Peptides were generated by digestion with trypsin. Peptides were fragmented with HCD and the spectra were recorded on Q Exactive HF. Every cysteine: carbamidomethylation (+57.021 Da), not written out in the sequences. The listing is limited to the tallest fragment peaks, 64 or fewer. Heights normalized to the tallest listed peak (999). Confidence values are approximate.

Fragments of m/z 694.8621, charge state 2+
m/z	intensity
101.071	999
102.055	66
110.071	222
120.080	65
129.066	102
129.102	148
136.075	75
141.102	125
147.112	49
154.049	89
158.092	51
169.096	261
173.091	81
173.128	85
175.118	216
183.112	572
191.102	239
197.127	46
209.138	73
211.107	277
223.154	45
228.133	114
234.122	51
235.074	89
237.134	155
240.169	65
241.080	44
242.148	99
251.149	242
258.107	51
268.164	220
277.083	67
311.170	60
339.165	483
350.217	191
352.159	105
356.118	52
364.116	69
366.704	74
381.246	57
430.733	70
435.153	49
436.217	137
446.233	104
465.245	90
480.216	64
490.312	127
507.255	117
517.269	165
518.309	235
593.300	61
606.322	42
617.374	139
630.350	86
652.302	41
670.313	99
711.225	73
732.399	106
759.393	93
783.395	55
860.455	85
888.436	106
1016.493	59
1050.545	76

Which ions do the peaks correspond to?
191.10 y2 +TA, 670.31 y6, 783.40 y7 +L, 1050.55 y10 +PAV, 211.11 b2 +[-17.0265]-QV, 339.17 b3 +Q, 436.22 b4 +P, 507.26 b5 +A, 606.32 b6 +V, 173.09 y2-H2O, 652.30 y6-H2O, 517.27 y10-NH3^2, 183.11 a2, 311.17 a3, 268.16 PAV internal, 350.22 VLH internal, 352.16 HVD internal, 381.25 PAVL internal, 465.25 LHVD internal, 480.22 HVDQ internal, 518.31 PAVLH internal, 617.37 PAVLHV internal, 101.07 imm Q, 110.07 imm H

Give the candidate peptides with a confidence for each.
[-17.0265]-QVQPAVLHVDQTA (prob. 99%)

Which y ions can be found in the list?
y2, y6, y7 and y10.

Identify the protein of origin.
Caveolae-associated protein 2 (Cavin2, Q63918), residues 406 to 418.

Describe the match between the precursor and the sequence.
Using the theoretical m/z of 694.8621, one obtains an error of 0.0 ppm.

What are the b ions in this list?
b2, b3, b4, b5 and b6.